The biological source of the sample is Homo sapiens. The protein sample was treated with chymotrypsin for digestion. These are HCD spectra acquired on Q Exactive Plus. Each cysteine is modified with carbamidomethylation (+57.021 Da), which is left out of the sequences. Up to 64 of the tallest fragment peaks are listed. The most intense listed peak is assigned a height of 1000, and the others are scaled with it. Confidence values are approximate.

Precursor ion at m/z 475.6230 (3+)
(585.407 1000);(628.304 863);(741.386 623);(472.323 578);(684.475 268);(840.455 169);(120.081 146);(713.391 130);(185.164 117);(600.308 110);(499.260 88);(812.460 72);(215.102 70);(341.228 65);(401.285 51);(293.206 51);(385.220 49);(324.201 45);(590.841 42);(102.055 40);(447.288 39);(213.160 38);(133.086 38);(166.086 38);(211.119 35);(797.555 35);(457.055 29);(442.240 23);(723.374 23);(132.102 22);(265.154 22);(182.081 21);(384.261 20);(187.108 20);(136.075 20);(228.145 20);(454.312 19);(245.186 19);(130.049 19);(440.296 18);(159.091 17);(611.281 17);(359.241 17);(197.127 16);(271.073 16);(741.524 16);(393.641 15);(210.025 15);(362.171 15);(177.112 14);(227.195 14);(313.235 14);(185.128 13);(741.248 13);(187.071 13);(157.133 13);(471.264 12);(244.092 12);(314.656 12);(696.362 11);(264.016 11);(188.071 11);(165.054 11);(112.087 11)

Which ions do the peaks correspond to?
102.055 imm E | 112.087 imm R-NH3 | 120.081 b2-NH3(2+) | 132.102 y1 | 157.133 internal-IA-CO | 185.128 internal-IA | 185.164 internal-LV-CO | 187.071 internal-EG | 213.160 internal-LV | 228.145 internal-AR | 244.092 internal-EGG | 245.186 y2 | 293.206 y5(2+) | 314.656 b6(2+) | 341.228 internal-IAR | 384.261 y3-NH3 | 385.220 b3 | 401.285 y3 | 440.296 internal-VIAR | 442.240 b4 | 454.312 y4-H2O | 471.264 a5 | 472.323 y4 | 499.260 b5 | 585.407 y5 | 590.841 b11(2+) | 600.308 a6 | 611.281 b6-NH3 | 628.304 b6 | 684.475 y6 | 713.391 a7 | 723.374 b7-H2O | 741.386 b7 | 797.555 y7 | 812.460 a8 | 840.455 b8

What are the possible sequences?
RVEGGELVIARIL, probability 0.99

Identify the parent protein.
MAGUK p55 subfamily member 2 (MPP2, Q14168), residues 180 to 192.